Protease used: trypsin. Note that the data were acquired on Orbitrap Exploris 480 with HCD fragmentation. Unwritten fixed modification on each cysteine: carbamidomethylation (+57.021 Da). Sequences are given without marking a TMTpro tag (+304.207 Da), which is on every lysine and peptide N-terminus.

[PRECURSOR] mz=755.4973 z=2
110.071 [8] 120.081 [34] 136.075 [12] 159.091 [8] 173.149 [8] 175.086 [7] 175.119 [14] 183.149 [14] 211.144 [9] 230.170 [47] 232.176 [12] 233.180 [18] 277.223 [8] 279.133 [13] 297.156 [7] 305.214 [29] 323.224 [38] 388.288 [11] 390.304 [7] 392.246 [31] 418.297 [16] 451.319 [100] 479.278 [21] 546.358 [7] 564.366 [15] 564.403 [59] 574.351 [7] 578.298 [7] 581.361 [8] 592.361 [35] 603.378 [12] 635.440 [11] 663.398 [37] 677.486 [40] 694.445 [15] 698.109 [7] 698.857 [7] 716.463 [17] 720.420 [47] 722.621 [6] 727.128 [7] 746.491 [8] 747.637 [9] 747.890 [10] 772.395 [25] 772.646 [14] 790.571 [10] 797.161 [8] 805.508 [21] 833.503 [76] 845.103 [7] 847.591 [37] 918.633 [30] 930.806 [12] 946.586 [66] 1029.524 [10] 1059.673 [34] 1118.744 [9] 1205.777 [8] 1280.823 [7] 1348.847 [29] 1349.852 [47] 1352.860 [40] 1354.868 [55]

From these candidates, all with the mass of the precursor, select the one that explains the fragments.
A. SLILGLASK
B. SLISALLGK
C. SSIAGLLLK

The answer is SSIAGLLLK, option C. b and y ions matched in the spectrum: 4 for A, 4 for B and 15 for C.

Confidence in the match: confident, 99%
What each peak is: 305.214 is intact tag, 392.246 is b1, 451.319 is y1, 479.278 is b2, 564.366 is a3, 564.403 is y2, 574.351 is b3-H2O, 592.361 is b3, 663.398 is b4, 677.486 is y3, 720.420 is b5, 746.491 is precursor-H2O++, 790.571 is y4, 805.508 is a6, 833.503 is b6, 847.591 is y5, 918.633 is y6, 946.586 is b7, 1059.673 is b8, 1118.744 is y8